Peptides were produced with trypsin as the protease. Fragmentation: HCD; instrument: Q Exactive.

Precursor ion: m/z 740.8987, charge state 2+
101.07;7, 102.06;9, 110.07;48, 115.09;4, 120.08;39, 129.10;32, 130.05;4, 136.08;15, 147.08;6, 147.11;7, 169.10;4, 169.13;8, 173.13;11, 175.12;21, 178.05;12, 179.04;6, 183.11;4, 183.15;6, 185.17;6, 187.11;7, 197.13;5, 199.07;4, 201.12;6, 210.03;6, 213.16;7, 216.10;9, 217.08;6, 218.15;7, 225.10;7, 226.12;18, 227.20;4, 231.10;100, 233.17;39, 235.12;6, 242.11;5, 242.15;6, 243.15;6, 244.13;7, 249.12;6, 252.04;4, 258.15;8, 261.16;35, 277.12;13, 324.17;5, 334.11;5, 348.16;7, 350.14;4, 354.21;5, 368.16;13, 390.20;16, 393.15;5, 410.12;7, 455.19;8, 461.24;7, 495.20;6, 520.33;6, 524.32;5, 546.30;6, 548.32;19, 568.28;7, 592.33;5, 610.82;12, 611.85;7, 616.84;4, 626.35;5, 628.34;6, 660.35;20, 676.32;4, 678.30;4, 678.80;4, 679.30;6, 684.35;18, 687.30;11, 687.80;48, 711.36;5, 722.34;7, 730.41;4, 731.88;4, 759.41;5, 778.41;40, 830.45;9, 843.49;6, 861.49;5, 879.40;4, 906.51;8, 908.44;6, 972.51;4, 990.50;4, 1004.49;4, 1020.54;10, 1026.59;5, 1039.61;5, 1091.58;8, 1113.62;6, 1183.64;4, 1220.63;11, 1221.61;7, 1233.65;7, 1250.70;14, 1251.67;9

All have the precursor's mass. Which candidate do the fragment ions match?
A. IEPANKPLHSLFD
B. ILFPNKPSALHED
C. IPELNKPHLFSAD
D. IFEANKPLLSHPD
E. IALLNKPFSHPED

Choose D, IFEANKPLLSHPD.

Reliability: very high, 99%
Fragment ions: 231.10 y2, 368.16 y3, 455.19 y4, 568.28 y5, 778.41 y7, 906.51 y8, 1020.54 y9, 1091.58 y10, 546.30 y10²⁺, 1220.63 y11, 610.82 y11²⁺, 684.35 y12²⁺, 261.16 b2, 390.20 b3, 461.24 b4, 1026.59 b9, 1113.62 b10, 1250.70 b11, 350.14 y3-H2O, 243.15 b2-H2O, 548.32 b10-H2O²⁺, 1233.65 b11-NH3, 616.84 b11-H2O²⁺, 233.17 a2, 731.88 prec-H2O²⁺, 173.13 LS-CO internal, 183.11 LS-H2O internal, 201.12 LS internal, 225.10 SH internal, 235.12 HP internal, 249.12 FE-CO internal, 277.12 FE internal, 348.16 FEA internal, 102.06 imm(E), 110.07 imm(H), 120.08 imm(F)